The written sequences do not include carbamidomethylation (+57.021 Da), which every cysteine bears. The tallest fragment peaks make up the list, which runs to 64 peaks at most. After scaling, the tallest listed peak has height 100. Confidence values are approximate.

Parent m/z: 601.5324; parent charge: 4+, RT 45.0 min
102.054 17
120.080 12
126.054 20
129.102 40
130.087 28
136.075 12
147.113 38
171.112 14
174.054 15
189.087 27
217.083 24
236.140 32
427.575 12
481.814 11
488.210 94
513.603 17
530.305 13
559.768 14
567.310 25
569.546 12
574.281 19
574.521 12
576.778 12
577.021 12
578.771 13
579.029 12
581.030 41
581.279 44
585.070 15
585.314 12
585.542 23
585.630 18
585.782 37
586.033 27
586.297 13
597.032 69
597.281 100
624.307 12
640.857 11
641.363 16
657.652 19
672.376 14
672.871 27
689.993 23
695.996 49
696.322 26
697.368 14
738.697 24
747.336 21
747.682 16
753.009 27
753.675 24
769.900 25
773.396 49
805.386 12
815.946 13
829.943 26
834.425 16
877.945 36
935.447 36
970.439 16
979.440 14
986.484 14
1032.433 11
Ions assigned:
147.113	y1 +K
640.857	y10++
427.575	y10+++
769.900	y12++ +EE
513.603	y12+++
834.425	y13++ +E
877.945	y14++ +S
585.630	y14+++
935.447	y15++ +D
657.652	y16+++ +T
695.996	y17+++ +D
738.697	y18+++ +K
753.009	b18+++
129.102	y1-H2O
130.087	y1-NH3
597.032	parent-H2O++++
597.281	parent-NH3++++
102.054	imm. E
120.080	imm. F
641.363	y10++ iso1
Proposed sequence: (ac)-M(ox)KDTDSEEEIREAFRVFDK - very strong
Theoretical neutral mass: 2402.1060 Da; Precursor error: -2.3 ppm; Explained intensity: 39%; Bond coverage: 9 of 18; Measured neutral mass: 2402.100 Da

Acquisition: The biological source of the sample is Homo sapiens. The enzyme used for digestion was trypsin. Acquired with HCD fragmentation.